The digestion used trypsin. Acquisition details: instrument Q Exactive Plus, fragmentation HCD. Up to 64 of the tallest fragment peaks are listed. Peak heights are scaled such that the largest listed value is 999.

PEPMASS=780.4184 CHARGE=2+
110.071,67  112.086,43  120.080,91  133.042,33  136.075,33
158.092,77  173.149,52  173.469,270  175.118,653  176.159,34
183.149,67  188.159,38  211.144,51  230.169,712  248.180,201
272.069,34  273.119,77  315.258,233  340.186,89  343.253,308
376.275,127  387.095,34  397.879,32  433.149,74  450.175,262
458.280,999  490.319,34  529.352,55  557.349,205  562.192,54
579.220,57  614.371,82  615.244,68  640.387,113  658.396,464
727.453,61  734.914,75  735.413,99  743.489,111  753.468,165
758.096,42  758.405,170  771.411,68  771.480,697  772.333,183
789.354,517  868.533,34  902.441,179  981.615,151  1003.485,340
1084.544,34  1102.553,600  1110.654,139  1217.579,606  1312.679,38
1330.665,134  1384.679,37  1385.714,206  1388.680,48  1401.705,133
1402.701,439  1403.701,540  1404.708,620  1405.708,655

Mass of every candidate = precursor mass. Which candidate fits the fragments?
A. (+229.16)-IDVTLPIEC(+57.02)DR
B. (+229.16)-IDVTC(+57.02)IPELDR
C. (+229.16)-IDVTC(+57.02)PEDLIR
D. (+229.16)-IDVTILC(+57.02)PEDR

Candidate A: (+229.16)-IDVTLPIEC(+57.02)DR. Tally of matched b and y ions: 17 for A, 10 for B, 10 for C and 12 for D.

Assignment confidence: almost certain, 99%
Ions assigned:
112.09 imm. R-17
133.04 imm. C(cam)
158.09 y1-17
175.12 y1
183.15 int LP-28
211.14 int LP
230.17 intact tag
273.12 y2-17
315.26 a1
340.19 int PIE
343.25 b1
433.15 y3-17
450.18 y3
458.28 b2
529.35 a3
557.35 b3
562.19 y4-17
579.22 y4
615.24 int PIEC(+57.02)D
640.39 b4-18
658.40 b4
743.49 a5
753.47 b5-18
771.41 precursor-18^2
771.48 b5
772.33 y6-17
789.35 y6
868.53 b6
902.44 y7
981.62 b7
1003.49 y8
1084.54 y9-18
1102.55 y9
1110.65 b8
1217.58 y10
1385.71 b10